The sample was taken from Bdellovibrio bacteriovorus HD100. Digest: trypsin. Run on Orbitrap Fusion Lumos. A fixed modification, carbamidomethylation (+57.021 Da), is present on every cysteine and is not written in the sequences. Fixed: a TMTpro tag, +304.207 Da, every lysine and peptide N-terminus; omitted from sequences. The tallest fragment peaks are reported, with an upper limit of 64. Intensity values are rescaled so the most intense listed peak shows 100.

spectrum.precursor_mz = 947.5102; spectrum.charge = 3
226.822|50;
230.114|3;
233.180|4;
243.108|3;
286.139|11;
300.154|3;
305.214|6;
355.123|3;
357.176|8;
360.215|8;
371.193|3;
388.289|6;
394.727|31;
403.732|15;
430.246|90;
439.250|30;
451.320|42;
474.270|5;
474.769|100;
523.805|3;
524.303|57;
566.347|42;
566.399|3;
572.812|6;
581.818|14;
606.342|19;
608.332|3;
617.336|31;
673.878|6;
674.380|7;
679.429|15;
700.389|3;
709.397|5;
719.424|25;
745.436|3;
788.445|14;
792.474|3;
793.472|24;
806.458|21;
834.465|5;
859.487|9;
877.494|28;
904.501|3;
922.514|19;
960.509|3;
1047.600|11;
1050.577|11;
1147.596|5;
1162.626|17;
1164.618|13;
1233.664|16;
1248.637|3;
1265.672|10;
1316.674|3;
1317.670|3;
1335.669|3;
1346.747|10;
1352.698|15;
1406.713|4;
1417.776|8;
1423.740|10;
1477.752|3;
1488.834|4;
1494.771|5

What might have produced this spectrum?
1) TAELSAAVDALAASTNQENLDK | 99%

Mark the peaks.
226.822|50 none;
230.114|3 SAA internal;
233.180|4 none;
243.108|3 NQ internal;
286.139|11 AVD internal;
300.154|3 DAL internal;
305.214|6 whole tag;
355.123|3 none;
357.176|8 ENL internal;
360.215|8 none;
371.193|3 DALA internal;
388.289|6 none;
394.727|31 none;
403.732|15 none;
430.246|90 none;
439.250|30 none;
451.320|42 y1;
474.270|5 none;
474.769|100 none;
523.805|3 none;
524.303|57 none;
566.347|42 y2;
566.399|3 none;
572.812|6 none;
581.818|14 none;
606.342|19 b3;
608.332|3 none;
617.336|31 none;
673.878|6 none;
674.380|7 none;
679.429|15 y3;
700.389|3 none;
709.397|5 none;
719.424|25 b4;
745.436|3 none;
788.445|14 b5-H2O;
792.474|3 none;
793.472|24 y4;
806.458|21 b5;
834.465|5 none;
859.487|9 b6-H2O;
877.494|28 b6;
904.501|3 y5-H2O;
922.514|19 y5;
960.509|3 none;
1047.600|11 b8;
1050.577|11 y6;
1147.596|5 y7-NH3;
1162.626|17 b9;
1164.618|13 y7;
1233.664|16 b10;
1248.637|3 y8-NH3;
1265.672|10 y8;
1316.674|3 none;
1317.670|3 none;
1335.669|3 y9-NH3;
1346.747|10 b11;
1352.698|15 y9;
1406.713|4 y10-NH3;
1417.776|8 b12;
1423.740|10 y10;
1477.752|3 y11-NH3;
1488.834|4 b13;
1494.771|5 y11

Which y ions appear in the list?
y1, y2, y3, y4, y5, y6, y7, y8, y9, y10 and y11.

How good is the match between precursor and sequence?
Computed m/z 947.5093, giving +1.0 ppm error.